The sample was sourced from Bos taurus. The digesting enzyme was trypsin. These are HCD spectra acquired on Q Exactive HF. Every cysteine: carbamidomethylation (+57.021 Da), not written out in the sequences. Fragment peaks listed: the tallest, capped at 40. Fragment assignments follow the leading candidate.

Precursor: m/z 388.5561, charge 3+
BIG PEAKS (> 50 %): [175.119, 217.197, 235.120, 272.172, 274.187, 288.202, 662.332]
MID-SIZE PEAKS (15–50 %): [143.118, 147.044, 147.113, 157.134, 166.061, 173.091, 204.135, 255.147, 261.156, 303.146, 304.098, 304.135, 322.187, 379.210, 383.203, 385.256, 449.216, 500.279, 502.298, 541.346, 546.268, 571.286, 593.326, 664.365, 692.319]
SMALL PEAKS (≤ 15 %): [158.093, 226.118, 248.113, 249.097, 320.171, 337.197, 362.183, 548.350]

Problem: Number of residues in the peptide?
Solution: Residues: 10.

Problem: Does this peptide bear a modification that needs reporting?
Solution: Modifications to report: none.

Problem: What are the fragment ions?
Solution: 158.093 = y1-NH3; 175.119 = y1; 248.113 = b2-H2O; 249.097 = b2-NH3; 255.147 = y2-NH3; 272.172 = y2; 362.183 = b3-NH3; 379.210 = b3; 385.256 = y3; 500.279 = y4

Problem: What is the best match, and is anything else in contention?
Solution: QHLLATDIPR 99%

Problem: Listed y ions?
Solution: y1, y2, y3 and y4.

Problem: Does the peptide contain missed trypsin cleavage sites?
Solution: It has none.